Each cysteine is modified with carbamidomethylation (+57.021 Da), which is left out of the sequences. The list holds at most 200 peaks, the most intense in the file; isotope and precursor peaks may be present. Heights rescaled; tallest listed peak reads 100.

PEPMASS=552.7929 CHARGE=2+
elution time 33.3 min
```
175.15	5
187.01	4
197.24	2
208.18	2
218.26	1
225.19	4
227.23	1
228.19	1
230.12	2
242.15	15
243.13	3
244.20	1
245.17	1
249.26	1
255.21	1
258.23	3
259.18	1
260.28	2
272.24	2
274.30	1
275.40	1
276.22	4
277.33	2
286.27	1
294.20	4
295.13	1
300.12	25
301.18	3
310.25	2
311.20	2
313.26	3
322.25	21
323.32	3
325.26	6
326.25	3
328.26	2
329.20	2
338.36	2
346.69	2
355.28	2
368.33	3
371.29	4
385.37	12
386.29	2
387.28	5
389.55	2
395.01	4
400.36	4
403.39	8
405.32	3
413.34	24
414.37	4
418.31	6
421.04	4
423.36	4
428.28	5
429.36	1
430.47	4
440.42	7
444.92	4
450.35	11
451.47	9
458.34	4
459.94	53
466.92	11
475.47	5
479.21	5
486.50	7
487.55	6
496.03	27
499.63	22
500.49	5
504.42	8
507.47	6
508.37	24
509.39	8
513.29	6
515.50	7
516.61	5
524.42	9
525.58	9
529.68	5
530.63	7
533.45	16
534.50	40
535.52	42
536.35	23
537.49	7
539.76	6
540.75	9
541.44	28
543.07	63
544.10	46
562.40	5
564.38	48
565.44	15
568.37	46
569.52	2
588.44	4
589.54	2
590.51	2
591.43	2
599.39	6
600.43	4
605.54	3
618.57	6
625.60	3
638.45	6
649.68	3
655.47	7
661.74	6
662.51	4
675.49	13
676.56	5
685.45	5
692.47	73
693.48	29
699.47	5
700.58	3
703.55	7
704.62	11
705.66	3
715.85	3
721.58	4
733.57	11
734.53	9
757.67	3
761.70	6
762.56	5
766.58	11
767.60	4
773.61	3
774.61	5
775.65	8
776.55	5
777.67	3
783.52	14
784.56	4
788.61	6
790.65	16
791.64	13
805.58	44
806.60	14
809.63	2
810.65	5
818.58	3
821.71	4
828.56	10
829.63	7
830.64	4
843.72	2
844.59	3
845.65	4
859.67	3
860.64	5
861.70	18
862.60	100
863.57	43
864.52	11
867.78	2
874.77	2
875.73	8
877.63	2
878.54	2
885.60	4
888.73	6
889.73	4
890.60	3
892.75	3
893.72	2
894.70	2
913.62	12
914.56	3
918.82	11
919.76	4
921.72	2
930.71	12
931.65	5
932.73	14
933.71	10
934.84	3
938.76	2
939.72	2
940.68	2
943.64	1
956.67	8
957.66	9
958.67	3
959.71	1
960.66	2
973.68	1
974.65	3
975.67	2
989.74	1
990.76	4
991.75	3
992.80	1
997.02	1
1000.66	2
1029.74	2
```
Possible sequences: {"GELLQNQFR": "very strong, 99%"}
Molecular formula: C48H77N15O15
Theoretical neutral mass: 1103.5724 Da
Cleavages seen: 7 of 8
Source protein: DNA-directed RNA polymerase subunit beta (rpoB, Q6MRX6)
Neutral mass: 1103.571 Da
Ion assignments:
175.15  y1
272.24  a3
300.12  b3
322.25  y2
385.37  a4
413.34  b4
414.37  b4 isotope
450.35  y3
459.94  y7++
524.42  y8++ or b5-NH3
541.44  b5
564.38  y4
565.44  y4 isotope
638.45  b6-NH3
655.47  b6
692.47  y5
693.48  y5 isotope
783.52  b7
784.56  b7 isotope
805.58  y6
806.60  y6 isotope
913.62  b8-NH3
914.56  b8-NH3 isotope

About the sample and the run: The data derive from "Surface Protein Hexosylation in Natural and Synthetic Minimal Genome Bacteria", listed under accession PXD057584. Species listed for the study: Mycoplasmoides genitalium G37 and Mycoplasma mycoides subsp. capri str. GM12. Stationary-phase cells grown in SP4 with maltose, PBS-washed, osmotically lysed, membranes pelleted at 36,000 x g; Rapigest, reduction/alkylation, trypsin/Lys-C digest, C18 cleanup; nanoLC C18 on Orbitrap Velos Pro, top-18 CID DDA. Recorded for this sample: strain: JCVI-Syn3A; material: membrane-enriched cell fraction; genotype: synthetic minimal genome; medium: SP4 medium with 3 mg/mL maltose; time: stationary phase; extract: trypsin/Lys-C digest, C18 cleanup. The digesting enzyme was trypsin. MS/MS acquired on LTQ Orbitrap Velos Pro. Low-resolution MS/MS; allow 0.5 m/z on fragment masses.